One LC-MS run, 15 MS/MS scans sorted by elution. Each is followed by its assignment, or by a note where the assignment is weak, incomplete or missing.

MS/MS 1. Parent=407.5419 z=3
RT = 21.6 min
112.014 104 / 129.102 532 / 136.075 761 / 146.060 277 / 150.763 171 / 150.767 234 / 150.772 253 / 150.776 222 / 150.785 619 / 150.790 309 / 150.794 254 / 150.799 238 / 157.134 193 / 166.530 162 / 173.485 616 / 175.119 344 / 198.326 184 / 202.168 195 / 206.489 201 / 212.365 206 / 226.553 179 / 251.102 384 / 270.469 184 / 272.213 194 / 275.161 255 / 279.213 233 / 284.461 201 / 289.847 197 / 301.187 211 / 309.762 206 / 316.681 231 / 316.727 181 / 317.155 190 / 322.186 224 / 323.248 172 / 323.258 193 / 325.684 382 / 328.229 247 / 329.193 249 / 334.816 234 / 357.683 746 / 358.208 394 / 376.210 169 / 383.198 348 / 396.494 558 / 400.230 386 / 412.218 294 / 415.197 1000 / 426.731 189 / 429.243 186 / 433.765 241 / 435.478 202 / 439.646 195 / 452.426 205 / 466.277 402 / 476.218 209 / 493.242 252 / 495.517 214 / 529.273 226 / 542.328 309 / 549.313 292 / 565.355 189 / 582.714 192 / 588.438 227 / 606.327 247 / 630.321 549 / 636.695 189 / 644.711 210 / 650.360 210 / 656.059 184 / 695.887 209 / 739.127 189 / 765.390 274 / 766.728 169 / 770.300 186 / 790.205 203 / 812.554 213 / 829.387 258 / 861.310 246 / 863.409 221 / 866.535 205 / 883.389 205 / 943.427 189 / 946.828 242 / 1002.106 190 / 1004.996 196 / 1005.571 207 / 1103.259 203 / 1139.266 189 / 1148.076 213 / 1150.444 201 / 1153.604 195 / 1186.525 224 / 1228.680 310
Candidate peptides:
* M(+15.99)LGPEAGLNFR	very low
Ion assignments:
ion	m/z
y1	175.119
y4²⁺	275.161
y2	322.186
b4	415.197
y4	549.313

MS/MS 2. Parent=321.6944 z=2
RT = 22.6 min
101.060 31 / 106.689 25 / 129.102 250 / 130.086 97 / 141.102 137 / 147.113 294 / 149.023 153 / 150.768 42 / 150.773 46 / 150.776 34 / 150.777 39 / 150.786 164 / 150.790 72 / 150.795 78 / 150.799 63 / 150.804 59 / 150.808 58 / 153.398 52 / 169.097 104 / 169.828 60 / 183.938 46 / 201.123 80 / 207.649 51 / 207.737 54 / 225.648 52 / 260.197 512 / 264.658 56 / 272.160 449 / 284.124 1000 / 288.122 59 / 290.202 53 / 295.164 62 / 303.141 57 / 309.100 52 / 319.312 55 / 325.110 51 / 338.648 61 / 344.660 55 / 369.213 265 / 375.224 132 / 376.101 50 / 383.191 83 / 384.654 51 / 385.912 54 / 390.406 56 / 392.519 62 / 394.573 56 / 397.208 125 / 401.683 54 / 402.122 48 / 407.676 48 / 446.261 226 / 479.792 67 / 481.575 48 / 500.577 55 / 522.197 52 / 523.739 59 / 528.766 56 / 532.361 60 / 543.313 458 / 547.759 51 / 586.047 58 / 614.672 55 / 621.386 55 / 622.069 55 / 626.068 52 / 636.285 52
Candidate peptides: no reliable match

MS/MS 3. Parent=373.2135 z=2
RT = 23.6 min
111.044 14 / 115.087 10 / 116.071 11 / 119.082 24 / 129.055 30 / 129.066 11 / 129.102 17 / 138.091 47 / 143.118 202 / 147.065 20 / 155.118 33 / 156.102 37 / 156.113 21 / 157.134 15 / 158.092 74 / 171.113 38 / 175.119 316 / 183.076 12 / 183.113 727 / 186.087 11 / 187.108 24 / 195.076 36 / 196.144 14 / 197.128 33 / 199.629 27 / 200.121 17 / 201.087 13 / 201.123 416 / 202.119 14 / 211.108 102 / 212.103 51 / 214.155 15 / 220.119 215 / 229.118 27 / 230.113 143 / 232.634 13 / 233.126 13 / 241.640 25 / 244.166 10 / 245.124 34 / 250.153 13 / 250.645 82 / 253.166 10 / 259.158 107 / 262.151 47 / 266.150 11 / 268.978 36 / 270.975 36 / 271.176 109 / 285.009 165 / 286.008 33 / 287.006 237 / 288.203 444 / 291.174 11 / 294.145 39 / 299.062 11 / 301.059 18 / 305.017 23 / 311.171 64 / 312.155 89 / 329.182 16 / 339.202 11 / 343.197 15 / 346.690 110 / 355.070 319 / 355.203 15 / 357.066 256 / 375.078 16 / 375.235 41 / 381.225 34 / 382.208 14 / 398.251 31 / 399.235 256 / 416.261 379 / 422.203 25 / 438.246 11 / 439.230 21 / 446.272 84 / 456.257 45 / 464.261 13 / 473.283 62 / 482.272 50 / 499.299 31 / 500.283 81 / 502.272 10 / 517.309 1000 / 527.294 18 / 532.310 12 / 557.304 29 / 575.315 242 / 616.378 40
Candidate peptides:
* AVEAISR	medium
Ion assignments:
ion	m/z
a2	143.118
y1-NH3	158.092
b2	171.113
y1	175.119
y2-NH3	245.124
y2	262.151
y6-NH3²⁺	329.182
y3	375.235
y4	446.272
y5-H2O	557.304
y5	575.315

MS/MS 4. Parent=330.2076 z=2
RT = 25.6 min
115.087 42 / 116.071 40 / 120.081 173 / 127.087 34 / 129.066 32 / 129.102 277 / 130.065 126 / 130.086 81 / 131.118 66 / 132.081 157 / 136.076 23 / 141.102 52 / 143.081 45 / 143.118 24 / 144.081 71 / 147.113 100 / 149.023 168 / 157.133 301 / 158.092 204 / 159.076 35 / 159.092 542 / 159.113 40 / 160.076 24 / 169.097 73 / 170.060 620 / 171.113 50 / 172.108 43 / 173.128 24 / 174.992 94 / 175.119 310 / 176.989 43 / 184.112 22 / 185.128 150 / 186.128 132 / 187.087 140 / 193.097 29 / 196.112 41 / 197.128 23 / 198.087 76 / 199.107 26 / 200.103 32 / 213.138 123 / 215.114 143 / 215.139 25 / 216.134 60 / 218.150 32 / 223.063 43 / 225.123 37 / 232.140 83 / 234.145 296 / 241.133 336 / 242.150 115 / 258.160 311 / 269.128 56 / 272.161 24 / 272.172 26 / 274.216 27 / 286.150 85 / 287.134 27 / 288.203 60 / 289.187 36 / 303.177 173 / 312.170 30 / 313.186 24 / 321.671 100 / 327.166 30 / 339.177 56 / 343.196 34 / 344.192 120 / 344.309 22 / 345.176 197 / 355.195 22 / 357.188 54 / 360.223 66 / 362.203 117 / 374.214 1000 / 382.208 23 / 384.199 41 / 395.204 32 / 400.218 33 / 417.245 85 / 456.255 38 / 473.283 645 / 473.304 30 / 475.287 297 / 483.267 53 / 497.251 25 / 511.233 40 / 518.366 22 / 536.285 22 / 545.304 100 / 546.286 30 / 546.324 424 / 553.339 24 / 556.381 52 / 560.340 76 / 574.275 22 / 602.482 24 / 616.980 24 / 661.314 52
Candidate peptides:
* LAGTVAK	medium
Ion assignments:
ion	m/z
y1-H2O	129.102
y1-NH3	130.086
y1	147.113
a2	157.133
b2	185.128
y2	218.150
b3	242.150
b4	343.196
y5	475.287
y6	546.324

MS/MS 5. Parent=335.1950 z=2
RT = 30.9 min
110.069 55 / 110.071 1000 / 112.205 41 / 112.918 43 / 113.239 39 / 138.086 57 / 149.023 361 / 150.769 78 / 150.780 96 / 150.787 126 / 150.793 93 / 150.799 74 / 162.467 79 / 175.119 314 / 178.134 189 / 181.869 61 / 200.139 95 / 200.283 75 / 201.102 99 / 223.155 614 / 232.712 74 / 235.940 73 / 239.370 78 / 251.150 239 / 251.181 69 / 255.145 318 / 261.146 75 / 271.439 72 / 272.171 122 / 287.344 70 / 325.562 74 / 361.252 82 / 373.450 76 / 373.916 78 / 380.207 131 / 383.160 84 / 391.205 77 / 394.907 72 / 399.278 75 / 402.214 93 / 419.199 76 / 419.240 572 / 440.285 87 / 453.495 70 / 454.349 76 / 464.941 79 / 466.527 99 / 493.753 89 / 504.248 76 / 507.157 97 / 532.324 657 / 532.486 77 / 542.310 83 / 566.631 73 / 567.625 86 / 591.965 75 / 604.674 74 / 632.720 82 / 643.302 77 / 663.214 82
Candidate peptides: not identified

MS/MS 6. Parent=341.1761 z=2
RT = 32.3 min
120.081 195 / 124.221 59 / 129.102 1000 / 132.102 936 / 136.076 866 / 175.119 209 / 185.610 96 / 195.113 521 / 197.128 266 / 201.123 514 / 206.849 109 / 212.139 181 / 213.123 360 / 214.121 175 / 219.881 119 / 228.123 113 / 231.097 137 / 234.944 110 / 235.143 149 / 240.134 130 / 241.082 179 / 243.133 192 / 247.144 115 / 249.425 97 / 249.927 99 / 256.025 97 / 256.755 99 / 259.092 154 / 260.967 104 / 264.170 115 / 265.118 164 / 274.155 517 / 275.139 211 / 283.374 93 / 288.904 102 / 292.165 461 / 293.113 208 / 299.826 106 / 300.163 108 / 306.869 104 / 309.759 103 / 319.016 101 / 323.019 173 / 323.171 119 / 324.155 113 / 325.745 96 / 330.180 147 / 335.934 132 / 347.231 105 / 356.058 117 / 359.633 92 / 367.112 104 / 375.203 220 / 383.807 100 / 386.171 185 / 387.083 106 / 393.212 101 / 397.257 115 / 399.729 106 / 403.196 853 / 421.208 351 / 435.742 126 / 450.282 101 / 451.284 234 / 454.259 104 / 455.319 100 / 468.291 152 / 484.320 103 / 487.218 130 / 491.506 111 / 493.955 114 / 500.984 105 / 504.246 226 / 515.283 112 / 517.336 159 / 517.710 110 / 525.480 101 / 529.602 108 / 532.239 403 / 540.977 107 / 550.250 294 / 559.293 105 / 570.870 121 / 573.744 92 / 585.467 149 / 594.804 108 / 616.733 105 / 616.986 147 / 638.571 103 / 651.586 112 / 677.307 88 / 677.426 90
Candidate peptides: no reliable match

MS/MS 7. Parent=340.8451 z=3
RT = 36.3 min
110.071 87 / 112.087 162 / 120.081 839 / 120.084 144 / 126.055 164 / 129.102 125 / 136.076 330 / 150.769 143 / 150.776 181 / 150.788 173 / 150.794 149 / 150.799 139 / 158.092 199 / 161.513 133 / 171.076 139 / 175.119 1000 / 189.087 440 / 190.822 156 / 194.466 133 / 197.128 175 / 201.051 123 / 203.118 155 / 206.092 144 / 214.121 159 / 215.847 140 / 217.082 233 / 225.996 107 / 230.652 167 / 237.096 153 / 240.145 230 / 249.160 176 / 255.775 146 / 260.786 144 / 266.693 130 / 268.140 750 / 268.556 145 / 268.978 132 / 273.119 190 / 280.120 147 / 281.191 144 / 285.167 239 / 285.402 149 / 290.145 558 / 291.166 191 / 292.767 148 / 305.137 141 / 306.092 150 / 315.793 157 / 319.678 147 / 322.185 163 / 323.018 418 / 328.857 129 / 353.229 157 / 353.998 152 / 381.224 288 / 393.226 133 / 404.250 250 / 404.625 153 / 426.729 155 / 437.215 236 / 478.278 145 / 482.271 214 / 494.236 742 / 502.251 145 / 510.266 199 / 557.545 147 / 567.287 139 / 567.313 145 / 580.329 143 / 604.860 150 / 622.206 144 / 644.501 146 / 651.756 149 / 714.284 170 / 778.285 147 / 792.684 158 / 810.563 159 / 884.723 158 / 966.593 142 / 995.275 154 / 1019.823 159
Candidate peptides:
* QRLEGFDR	fairly high
Share of listed intensity explained: 33%
Bond coverage: 5 of 7
Ion assignments:
ion	m/z
immonium R-NH3	112.087
immonium F	120.081
y1-NH3	158.092
y1	175.119
b2-NH3	268.140
y2-NH3	273.119
b2	285.167
y2	290.145
b3-NH3	381.224
y3	437.215
y4	494.236
b4-NH3	510.266
b5-NH3	567.287

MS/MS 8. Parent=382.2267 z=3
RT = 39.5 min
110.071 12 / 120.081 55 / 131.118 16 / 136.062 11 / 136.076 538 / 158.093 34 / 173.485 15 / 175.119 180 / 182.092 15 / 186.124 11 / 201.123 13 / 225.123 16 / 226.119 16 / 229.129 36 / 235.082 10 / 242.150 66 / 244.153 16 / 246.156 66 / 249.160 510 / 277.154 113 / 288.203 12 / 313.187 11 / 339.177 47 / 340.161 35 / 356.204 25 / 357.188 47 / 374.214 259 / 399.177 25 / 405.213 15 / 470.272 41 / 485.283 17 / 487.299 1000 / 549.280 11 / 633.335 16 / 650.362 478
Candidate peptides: not identified

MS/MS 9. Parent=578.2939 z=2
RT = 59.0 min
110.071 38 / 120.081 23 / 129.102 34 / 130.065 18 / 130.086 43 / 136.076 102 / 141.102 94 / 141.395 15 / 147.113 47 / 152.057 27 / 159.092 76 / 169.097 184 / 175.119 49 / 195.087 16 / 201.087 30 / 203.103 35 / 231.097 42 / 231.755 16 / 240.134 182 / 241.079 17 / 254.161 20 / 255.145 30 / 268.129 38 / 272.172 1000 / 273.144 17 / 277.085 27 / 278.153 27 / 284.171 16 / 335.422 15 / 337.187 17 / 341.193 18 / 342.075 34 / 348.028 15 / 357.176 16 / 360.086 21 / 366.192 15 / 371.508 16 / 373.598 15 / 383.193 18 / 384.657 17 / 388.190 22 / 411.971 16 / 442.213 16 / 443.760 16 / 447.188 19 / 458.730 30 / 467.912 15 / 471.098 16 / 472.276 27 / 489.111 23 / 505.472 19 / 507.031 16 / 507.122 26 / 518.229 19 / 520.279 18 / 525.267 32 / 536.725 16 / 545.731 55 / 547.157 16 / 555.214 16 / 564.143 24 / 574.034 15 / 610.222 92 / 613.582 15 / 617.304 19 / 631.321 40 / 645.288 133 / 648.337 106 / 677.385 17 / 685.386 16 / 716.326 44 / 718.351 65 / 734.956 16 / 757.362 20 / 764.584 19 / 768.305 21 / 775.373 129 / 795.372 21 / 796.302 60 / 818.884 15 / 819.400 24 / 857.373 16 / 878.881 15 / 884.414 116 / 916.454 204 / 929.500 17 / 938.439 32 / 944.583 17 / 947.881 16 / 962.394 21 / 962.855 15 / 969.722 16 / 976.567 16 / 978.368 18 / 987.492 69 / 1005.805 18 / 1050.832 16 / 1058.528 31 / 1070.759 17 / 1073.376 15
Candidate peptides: not identified

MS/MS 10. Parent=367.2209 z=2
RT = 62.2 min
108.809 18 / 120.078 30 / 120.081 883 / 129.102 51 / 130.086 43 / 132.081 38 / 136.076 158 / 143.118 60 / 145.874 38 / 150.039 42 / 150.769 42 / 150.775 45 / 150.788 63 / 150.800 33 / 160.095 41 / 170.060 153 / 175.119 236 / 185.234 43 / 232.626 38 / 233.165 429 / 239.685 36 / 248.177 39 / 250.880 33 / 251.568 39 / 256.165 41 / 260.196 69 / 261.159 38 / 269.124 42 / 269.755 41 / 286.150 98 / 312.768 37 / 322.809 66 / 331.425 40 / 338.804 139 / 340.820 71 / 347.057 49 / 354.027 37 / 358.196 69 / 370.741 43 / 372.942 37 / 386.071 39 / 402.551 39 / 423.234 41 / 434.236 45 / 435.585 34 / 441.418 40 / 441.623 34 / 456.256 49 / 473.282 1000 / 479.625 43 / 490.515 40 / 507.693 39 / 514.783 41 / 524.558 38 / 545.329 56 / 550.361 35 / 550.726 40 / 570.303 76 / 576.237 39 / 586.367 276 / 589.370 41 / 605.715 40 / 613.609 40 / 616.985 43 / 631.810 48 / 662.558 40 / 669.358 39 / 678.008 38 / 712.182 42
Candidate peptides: unassigned

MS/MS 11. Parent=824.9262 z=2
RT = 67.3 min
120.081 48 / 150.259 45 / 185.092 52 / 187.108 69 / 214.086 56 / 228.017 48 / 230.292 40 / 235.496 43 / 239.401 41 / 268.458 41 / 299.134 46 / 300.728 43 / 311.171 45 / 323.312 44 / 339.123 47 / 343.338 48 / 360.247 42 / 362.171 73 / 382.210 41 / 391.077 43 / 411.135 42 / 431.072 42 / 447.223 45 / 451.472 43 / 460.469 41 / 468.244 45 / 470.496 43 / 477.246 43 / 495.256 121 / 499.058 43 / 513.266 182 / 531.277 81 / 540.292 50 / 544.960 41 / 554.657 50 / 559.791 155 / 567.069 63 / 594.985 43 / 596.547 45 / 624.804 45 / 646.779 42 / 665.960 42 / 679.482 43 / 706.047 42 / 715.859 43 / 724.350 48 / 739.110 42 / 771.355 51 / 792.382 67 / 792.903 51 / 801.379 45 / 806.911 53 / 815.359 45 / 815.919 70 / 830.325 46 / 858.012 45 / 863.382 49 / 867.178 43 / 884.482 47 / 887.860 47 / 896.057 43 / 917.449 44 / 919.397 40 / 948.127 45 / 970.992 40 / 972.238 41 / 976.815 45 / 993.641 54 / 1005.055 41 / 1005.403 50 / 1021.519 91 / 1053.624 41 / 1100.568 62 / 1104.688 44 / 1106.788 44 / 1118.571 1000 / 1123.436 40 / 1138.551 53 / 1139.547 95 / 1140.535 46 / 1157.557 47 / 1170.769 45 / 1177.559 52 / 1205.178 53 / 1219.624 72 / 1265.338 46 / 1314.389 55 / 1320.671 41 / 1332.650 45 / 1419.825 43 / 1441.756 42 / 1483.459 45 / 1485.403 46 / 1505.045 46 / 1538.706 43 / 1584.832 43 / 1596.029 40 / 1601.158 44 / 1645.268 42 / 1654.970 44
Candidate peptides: unassigned

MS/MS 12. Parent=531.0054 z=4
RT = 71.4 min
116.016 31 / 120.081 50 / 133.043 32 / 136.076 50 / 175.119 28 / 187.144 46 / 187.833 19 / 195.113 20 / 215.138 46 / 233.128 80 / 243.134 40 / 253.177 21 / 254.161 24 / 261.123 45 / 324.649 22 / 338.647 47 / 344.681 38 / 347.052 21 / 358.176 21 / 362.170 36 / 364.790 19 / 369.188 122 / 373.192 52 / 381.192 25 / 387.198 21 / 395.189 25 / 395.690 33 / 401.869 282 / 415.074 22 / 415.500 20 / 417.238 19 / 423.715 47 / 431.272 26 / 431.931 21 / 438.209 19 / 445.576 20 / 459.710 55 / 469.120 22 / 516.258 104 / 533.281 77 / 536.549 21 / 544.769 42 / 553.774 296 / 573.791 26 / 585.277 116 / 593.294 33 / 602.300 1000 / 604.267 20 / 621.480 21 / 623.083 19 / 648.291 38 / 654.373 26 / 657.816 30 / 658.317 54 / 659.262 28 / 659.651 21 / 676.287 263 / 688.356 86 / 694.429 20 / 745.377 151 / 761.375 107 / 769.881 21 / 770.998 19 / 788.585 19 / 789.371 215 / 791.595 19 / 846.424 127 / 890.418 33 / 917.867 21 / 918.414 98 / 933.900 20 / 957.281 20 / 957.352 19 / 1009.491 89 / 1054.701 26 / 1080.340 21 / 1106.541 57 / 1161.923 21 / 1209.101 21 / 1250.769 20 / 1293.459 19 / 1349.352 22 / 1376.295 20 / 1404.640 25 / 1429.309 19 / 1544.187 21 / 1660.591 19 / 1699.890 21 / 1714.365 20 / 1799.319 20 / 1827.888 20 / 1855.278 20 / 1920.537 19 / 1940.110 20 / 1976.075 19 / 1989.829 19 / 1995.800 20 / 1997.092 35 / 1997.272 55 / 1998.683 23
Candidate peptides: unidentified

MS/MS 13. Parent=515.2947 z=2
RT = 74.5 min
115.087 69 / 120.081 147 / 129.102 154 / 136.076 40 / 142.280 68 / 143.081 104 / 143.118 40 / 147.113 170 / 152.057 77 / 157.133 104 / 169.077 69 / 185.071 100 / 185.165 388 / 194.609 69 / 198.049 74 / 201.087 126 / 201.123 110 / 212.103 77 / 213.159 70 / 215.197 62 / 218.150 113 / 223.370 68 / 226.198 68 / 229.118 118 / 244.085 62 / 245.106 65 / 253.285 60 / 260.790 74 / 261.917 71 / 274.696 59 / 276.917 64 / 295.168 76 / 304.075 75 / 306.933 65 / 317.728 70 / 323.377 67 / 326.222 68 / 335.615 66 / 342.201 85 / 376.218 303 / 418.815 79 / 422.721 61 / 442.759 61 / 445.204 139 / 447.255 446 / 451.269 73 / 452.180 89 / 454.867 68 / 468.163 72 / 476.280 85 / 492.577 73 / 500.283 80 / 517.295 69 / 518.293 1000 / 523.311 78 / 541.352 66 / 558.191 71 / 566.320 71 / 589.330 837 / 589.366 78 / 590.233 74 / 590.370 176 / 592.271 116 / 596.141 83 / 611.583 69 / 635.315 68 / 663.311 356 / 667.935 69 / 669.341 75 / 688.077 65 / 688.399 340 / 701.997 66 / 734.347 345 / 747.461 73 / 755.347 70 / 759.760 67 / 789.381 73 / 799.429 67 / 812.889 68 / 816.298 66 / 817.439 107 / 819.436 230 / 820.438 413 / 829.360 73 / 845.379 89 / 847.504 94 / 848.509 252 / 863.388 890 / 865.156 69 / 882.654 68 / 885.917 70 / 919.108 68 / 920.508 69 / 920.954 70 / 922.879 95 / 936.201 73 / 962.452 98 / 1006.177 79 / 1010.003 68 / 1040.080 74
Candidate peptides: no confident match

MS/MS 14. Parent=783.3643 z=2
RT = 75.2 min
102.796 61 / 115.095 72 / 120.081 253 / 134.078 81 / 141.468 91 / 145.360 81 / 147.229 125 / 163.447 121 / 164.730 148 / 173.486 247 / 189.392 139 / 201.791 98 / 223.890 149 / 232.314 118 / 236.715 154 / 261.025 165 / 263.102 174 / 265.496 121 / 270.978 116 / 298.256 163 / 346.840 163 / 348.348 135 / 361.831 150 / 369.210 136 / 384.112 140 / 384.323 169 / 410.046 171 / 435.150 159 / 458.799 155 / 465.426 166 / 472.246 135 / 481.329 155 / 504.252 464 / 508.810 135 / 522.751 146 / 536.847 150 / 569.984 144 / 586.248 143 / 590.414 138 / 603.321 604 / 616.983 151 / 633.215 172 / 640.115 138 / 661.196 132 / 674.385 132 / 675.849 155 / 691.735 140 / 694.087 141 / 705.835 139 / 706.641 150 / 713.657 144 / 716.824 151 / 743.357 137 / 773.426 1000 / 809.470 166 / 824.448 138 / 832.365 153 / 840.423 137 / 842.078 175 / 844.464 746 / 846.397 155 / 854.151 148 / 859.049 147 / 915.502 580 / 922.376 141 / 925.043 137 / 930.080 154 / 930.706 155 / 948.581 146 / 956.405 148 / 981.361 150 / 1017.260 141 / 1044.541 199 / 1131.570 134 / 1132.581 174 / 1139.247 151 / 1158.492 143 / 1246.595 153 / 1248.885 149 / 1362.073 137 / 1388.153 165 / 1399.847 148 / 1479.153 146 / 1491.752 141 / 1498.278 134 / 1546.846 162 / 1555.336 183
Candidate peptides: no reliable match

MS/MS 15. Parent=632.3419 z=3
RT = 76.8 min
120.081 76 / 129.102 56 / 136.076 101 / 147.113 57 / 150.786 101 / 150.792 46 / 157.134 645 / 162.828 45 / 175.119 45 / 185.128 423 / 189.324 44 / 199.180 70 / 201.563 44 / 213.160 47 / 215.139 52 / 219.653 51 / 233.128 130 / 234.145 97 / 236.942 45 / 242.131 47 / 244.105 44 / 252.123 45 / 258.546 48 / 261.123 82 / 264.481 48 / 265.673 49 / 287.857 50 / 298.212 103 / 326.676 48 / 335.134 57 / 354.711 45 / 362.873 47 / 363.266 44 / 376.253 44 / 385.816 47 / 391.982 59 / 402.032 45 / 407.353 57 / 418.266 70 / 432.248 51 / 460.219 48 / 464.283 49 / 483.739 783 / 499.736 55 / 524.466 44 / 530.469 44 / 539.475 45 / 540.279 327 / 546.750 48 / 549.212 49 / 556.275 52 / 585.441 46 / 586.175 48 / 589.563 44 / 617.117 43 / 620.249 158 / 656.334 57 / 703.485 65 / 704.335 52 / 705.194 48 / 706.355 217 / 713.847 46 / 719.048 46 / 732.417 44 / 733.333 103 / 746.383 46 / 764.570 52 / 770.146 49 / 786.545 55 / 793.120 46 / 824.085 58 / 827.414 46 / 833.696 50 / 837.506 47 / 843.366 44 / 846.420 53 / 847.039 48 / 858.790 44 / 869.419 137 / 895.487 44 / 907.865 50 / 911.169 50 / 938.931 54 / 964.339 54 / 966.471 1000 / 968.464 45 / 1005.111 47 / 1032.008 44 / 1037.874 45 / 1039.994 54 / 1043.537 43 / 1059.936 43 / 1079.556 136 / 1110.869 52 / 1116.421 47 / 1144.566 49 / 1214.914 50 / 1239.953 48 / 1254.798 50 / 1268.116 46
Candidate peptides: no reliable match

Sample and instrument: The sample was taken from Chlamydomonas reinhardtii. Soluble secretome of mating Chlamydomonas reinhardtii gametes (plus and minus mixed) was analysed to find proteases and cleaved extracellular matrix proteins such as pherophorins. Proteins were fractionated by SDS-PAGE gel slices and identified by LC-MS/MS. Runs are replicate secretome preparations without a comparison between conditions. Sample conditions: material: soluble secretome of mating gametes; extract: SDS-PAGE gel slice, tryptic digest. The proteins underwent trypsin digestion. The spectra were recorded on Orbitrap Fusion.